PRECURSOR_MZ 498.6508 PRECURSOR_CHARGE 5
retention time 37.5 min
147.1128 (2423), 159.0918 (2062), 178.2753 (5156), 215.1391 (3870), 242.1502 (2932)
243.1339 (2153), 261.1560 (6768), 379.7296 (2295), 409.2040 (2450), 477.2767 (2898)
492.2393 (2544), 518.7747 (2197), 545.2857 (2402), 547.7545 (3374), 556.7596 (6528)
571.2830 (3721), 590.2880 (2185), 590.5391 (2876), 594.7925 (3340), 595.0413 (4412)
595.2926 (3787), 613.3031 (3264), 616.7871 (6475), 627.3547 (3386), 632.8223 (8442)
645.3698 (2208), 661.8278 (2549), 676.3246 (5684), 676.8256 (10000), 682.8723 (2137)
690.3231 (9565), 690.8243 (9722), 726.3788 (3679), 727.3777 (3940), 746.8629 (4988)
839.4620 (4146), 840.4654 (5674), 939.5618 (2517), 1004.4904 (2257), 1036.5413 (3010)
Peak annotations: 147.1128 (y1 +K); 261.1560 (y2 +N); 645.3698 (y5 +IRD); 379.7296 (y6²⁺ +I); 1036.5413 (y8 +YD); 518.7747 (y8²⁺); 632.8223 (y10²⁺ +PM); 243.1339 (b2 +LE); 613.3031 (b10²⁺); 409.2040 (b10³⁺); 661.8278 (b11²⁺ +P); 627.3547 (y5-H2O); 215.1391 (a2)
Potential peptides:
1. LEQFRVAHEDPMYDIIRDNK [high, 90%]
Modified residues: none
Chemical formula: C109H169N31O34S
Precursor error: +0.3 ppm
Intensity explained: 27%
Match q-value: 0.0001
Protein match: Retinitis pigmentosa 9 protein (RP9, Q8TA86)
Species: Homo sapiens
Order taken from the database: L1-E2, Q3-D10, Y13-D14, I16-D18

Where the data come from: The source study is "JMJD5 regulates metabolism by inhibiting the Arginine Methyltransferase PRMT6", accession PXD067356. Species listed for the study: Homo sapiens and Mus musculus. PAC digest on HILIC beads (KingFisher) with trypsin; nanoLC on 25 cm Aurora C18 column, 70 min gradient; Orbitrap Fusion Lumos, DIA mode (45 windows). Sample conditions: genotype: JMJD5 wild type. Protease for the digest: trypsin. The fragmentation method was HCD, and the measurements were made on Orbitrap Fusion Lumos.